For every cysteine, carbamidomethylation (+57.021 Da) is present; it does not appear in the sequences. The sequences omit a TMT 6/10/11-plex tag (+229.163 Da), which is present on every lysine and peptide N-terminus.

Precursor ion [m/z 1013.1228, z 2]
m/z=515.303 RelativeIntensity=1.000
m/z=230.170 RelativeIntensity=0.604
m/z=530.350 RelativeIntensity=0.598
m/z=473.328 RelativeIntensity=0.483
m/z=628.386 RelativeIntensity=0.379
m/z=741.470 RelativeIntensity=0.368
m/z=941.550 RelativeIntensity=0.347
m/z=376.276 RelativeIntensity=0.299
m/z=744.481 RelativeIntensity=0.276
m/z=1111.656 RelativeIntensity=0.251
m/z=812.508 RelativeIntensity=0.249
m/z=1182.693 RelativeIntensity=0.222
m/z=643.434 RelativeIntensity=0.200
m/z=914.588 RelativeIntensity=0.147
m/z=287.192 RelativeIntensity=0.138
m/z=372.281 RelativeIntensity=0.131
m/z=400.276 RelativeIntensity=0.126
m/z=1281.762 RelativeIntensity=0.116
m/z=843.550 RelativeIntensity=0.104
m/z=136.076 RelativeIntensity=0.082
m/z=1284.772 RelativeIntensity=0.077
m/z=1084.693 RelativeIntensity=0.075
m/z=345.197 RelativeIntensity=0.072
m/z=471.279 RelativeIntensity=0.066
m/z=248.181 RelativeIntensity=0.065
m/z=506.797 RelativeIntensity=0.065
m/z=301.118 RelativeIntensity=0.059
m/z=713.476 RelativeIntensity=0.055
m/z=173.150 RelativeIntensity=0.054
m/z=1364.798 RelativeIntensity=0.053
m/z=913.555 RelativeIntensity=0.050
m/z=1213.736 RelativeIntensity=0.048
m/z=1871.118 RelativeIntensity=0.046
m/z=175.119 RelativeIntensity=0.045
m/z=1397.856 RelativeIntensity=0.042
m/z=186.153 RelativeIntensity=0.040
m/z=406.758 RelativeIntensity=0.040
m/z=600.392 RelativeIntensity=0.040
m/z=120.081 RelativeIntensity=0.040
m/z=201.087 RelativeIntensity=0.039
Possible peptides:
1. GIDILAEAVAVTLGPK (99%)
Mods: only the fixed ones
Chemical formula: C87[13C]8H163N19[15N]2O26
Monoisotopic mass: 2024.2287 Da
Backbone bonds with an ion: 14 of 15
Measured neutral mass: 2024.231 Da
Order not fixed by the main ion series: A8-V9
Fragment ions: 376.276 y1, 473.328 y2, 530.350 y3, 643.434 y4, 744.481 y5, 843.550 y6, 914.588 y7, 1084.693 y9, 1213.736 y10, 1284.772 y11, 1397.856 y12, 287.192 b1, 400.276 b2, 515.303 b3, 628.386 b4, 741.470 b5, 812.508 b6, 941.550 b7, 1111.656 b9, 1182.693 b10, 1281.762 b11, 1364.798 b12-H2O, 372.281 a2, 600.392 a4, 713.476 a5, 913.555 a7, 201.087 internal AE, 230.170 intact tag

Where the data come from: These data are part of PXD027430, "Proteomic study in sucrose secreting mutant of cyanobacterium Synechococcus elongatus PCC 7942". This one is from Synechococcus elongatus PCC 7942 = FACHB-805. Proteomic analysis of a Synechococcus elongatus PCC 7942 strain engineered for inducible sucrose secretion, to see how sucrose export changes the proteome. Samples were TMT-labelled and pooled, so the single run holds several conditions mixed together. Conditions of this sample: strain: PCC 7942. The proteins were cleaved with trypsin. MS/MS acquired on Q Exactive HF.